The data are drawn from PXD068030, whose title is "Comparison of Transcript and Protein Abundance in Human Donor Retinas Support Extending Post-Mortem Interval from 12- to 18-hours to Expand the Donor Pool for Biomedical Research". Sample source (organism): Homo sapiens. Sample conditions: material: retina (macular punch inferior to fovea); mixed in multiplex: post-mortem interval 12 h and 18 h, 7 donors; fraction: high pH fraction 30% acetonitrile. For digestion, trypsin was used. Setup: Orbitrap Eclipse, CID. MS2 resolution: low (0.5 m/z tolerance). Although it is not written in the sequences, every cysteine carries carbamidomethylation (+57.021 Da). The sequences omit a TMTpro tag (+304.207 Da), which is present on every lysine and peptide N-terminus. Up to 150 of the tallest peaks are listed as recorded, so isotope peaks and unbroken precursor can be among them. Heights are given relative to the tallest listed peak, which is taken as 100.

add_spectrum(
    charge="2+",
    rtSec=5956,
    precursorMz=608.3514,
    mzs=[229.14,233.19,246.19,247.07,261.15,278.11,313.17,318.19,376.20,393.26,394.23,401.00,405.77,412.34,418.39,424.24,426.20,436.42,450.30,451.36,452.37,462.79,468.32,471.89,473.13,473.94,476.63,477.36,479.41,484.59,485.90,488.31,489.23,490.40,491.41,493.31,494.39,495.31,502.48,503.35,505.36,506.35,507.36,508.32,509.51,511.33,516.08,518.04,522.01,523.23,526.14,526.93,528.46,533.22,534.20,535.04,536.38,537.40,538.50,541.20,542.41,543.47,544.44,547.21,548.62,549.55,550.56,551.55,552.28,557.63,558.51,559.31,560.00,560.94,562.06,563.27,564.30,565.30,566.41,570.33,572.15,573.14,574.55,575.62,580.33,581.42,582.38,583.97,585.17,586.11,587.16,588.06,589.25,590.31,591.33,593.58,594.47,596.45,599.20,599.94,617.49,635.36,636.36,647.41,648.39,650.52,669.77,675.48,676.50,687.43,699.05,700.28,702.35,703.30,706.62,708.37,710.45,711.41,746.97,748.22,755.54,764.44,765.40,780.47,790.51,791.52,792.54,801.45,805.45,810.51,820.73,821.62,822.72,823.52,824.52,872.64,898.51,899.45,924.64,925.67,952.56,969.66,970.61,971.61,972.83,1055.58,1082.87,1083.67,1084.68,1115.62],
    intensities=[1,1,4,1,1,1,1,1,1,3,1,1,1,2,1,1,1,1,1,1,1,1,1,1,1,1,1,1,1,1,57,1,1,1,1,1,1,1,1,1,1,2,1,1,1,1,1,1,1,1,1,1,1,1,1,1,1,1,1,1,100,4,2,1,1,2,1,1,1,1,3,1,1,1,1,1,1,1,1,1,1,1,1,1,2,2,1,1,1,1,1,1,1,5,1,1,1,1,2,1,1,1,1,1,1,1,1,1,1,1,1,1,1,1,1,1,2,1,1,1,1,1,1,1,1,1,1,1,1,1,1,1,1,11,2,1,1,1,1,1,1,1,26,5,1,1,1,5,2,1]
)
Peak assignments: 246.19 y2, 393.26 y3, 394.23 y3 iso1, 581.42 b2, 582.38 b2 iso1, 710.45 b3, 711.41 b3 iso1, 823.52 b4, 824.52 b4 iso1, 970.61 b5, 971.61 b5 iso1, 1083.67 b6, 1084.68 b6 iso1
Top hit: YIELFLN
Match probability: 99%
Modifications: only the fixed ones
Theoretical neutral mass: 1214.6872 Da
Share of listed intensity explained: 20%
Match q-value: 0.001
Precursor neutral mass: 1214.688 Da
Termini: one end was not made by the enzyme
Order taken from the database: Y1-I2